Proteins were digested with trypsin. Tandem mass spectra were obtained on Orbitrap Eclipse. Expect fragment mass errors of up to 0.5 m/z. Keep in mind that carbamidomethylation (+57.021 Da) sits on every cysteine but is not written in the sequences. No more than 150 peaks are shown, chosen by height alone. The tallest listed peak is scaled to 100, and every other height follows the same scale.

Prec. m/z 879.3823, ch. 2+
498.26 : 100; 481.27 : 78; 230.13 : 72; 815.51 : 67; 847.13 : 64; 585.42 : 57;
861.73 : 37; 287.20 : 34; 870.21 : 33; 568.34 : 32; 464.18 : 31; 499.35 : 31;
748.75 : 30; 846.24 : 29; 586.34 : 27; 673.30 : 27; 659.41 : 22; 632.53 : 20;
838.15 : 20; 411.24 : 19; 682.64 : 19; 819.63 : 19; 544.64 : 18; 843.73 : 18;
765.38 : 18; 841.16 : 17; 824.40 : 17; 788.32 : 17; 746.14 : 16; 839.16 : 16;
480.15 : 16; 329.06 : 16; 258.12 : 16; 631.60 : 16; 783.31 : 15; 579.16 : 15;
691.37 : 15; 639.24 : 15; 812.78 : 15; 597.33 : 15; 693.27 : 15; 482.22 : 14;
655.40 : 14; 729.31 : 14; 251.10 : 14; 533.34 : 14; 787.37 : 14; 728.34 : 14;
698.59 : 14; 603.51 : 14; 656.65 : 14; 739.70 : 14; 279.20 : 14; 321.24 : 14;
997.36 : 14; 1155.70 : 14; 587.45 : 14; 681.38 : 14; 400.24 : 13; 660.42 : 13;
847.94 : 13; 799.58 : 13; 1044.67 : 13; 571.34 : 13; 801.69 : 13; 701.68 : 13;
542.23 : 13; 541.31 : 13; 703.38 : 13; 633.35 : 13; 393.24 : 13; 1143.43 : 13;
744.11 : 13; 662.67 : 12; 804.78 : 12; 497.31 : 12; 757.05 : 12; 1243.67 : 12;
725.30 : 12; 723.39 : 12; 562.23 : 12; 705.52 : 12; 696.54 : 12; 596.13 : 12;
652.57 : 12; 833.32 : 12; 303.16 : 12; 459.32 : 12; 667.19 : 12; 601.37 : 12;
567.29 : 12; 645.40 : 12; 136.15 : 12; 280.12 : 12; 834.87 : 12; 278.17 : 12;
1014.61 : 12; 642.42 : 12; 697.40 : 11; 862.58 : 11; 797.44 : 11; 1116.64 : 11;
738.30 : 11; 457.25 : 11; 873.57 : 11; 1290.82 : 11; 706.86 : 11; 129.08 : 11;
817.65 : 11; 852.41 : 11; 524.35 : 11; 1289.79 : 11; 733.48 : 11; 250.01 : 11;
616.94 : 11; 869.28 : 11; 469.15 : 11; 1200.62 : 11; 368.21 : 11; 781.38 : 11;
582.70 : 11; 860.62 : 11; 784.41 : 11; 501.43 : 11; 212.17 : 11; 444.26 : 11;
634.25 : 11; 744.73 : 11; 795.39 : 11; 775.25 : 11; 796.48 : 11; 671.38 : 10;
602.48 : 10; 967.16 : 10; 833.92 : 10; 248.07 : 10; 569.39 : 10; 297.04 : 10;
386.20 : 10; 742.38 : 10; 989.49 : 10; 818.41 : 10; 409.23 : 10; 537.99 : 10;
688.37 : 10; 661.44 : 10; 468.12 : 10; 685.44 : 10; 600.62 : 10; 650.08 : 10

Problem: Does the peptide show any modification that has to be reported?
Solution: No, there is none to report.

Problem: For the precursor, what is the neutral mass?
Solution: 1756.750 Da = 2 × (m/z − 1.00728).

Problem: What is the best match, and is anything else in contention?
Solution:
1. GEAGAEASTGNVESPNGPN (prob. 99%)

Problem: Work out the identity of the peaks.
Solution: y3 (287.20) | y5 (498.26) | y6 (585.42) | y13 (1243.67) | b3 (258.12) | b5 (386.20) | b8 (673.30) | y2-H2O (212.17) | y5-NH3 (481.27) | y6-H2O (567.29) | y8-H2O (795.39) | b5-H2O (368.21) | b6-H2O (497.31) | b7-H2O (568.34) | b8-H2O (655.40) | y2 or a3 (230.13) | precursor-H2O++ (870.21) | y5-NH3 isotope (482.22) | y5 isotope (499.35) | b7-H2O isotope (569.39)